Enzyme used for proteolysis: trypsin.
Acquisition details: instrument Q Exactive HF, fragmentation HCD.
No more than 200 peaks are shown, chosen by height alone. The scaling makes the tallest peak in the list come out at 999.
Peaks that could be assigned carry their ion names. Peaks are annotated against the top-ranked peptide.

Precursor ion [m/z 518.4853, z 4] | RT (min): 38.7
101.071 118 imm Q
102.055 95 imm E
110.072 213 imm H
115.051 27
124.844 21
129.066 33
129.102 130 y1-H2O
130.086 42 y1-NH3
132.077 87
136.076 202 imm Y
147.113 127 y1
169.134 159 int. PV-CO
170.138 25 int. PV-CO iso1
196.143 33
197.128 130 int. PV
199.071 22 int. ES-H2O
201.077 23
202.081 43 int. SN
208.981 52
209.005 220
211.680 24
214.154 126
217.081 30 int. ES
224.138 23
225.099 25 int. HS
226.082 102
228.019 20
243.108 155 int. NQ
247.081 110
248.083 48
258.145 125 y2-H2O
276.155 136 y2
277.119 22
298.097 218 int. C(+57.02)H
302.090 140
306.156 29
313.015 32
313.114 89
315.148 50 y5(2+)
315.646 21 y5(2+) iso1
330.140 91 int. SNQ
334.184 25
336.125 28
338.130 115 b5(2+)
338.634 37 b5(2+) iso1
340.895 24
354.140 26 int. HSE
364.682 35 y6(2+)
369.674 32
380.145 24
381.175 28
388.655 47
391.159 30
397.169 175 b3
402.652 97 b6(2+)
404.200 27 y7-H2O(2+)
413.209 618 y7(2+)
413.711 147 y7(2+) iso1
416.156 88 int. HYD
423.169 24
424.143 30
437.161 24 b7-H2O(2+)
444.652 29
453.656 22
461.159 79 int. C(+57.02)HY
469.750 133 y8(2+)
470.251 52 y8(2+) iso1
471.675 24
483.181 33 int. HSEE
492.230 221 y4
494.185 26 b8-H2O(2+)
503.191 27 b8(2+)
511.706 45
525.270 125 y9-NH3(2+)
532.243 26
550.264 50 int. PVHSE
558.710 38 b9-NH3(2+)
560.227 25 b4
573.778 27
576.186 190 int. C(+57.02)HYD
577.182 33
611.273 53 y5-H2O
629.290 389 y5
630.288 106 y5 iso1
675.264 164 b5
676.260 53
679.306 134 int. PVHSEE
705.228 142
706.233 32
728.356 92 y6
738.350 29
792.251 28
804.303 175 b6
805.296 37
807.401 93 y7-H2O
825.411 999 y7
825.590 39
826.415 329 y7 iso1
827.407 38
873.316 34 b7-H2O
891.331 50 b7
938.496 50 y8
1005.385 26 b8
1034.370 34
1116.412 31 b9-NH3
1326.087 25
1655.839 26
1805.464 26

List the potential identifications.
VC(+57.02)HYDESNQLPVHSEEK
Conf.: confident, 99%
Competing matches: n/a

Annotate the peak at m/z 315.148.
That's y5(2+) at m/z 315.148, in other words the last 5 residues (HSEEK), charge 2+.

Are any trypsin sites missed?
No missed cleavages.